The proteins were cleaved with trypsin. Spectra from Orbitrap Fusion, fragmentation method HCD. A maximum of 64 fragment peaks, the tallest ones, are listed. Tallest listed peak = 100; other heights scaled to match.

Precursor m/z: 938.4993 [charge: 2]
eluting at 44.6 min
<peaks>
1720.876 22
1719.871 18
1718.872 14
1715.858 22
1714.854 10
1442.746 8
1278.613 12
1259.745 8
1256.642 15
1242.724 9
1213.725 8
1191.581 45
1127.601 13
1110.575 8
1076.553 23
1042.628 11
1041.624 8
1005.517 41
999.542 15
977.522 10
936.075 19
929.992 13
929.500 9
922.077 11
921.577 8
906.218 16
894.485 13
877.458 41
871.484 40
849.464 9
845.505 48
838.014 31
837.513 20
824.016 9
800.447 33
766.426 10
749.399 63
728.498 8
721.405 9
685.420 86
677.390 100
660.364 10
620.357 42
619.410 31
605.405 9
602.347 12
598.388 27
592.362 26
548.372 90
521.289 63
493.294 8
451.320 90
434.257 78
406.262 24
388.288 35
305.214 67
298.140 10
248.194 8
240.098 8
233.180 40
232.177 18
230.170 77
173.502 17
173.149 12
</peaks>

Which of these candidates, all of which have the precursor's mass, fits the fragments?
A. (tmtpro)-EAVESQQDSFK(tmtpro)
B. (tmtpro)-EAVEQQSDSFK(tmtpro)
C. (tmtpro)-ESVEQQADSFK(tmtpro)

C
Looking at matched b and y ions, we get 9 for A, 9 for B and 18 for C.

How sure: 99%
Peaks accounted for:
tag ion: 305.214
a1: 406.262
b1: 434.257
y1: 451.320
a2: 493.294
b2: 521.289
a3: 592.362
y2: 598.388
b3-H2O: 602.347
b3: 620.357
y3: 685.420
a4: 721.405
b4: 749.399
y4: 800.447
a5: 849.464
y5: 871.484
b5: 877.458
p-H2O++: 929.500
p-NH3++: 929.992
a6: 977.522
y6: 999.542
b6: 1005.517
b7: 1076.553
y7-NH3: 1110.575
y7: 1127.601
b8: 1191.581
y8: 1256.642
b9: 1278.613
y10: 1442.746